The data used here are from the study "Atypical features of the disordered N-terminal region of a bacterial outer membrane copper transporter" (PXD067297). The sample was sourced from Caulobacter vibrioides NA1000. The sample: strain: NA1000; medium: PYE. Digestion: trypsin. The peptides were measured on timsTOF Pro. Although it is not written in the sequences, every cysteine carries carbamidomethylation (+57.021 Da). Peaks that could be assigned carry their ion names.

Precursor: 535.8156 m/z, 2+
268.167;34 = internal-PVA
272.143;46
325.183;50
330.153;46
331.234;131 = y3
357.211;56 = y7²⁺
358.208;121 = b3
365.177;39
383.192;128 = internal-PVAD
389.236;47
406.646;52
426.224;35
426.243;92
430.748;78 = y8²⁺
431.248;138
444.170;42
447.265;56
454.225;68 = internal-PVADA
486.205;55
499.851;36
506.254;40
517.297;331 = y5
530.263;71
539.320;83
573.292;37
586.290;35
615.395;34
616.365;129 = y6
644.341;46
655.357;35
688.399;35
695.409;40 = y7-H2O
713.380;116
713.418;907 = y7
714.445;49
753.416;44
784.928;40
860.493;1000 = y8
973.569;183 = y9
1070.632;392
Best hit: PIFPVADALK [0.99]
Formula: C52H83N11O13 | Mass error: -0.5 ppm | Backbone bonds with an ion: 6 of 9 | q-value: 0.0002 | From protein: Single domain receiver protein MrrA (mrrA, A0A0H3CCE3) | Protein positions: 65-74 | Neutral mass: 1069.617 Da | Residues whose order the peaks leave open: A6-D7, A8-K10